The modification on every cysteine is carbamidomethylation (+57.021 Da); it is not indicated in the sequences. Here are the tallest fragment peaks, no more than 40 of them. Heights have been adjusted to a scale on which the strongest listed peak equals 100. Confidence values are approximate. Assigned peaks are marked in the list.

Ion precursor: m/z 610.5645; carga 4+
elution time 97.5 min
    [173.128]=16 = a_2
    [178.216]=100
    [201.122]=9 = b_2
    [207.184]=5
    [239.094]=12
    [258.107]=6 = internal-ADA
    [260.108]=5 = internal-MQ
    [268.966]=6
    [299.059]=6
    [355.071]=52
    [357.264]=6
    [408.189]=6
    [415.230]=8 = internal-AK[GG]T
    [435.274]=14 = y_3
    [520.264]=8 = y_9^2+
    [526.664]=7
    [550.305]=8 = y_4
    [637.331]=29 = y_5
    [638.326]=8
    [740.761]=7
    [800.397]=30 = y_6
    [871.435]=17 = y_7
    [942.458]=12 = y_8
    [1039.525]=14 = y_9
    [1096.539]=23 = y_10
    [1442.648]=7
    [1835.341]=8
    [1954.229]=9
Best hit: SLAK[GG]TIVADAMQGPAAYSDLFR (prob. 90%)
Chemical formula: C107H171N29O34S; Calculated mass: 2438.2264 Da; Intensity explained: 45%; Backbone bonds with an ion: 9 of 21; Protein match: E3 ubiquitin-protein ligase RNF213 (RNF213, Q63HN8); Residues: 2776-2797; Species: Homo sapiens

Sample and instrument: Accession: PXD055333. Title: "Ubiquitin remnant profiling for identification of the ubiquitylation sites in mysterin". The sample originates from Homo sapiens. The sample: strain: HEK293T; material: cells; genotype: mysterin RZ finger mutant (H4509A) overexpression; extract: K-ε-GG ubiquitin remnant peptide enrichment. Proteins were digested with trypsin. Recorded with HCD fragmentation (instrument: Orbitrap Fusion Lumos).